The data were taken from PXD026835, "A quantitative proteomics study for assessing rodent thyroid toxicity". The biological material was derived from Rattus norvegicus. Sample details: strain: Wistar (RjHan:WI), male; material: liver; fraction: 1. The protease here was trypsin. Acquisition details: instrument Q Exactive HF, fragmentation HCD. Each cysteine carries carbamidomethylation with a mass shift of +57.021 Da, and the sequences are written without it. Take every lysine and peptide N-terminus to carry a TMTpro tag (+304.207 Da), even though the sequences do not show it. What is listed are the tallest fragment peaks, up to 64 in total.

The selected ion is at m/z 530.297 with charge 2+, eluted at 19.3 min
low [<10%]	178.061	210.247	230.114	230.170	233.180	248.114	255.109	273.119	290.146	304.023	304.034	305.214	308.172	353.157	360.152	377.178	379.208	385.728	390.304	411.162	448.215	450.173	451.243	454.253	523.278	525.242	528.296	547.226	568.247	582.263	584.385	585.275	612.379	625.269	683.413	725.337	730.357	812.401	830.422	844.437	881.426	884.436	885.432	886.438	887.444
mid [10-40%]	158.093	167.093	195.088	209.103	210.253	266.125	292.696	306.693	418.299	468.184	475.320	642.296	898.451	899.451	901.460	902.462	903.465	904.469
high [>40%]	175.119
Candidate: LGHASDR, probability 99%
Molecular formula: C38[13C]7H75N13[15N]2O14
Monoisotopic mass: 1058.5793 Da
Bonds covered: 6 of 6
From protein: Transketolase (Tkt, P50137)
Residues: 328-334
Protein's organism: Rattus norvegicus
Order not fixed by the main ion series: none
Peak annotations:
158.09 y1-NH3
175.12 y1
266.13 internal-GHA
273.12 y2-NH3
290.15 y2
305.21 cleaved tag
353.16 internal-GHAS
360.15 y3-NH3
377.18 y3
385.73 b5^2+
390.30 a1
411.16 internal-HASD
418.30 b1
448.22 y4
475.32 b2
568.25 y5-NH3
584.39 a3
585.28 y5
612.38 b3
625.27 y6-NH3
642.30 y6
683.41 b4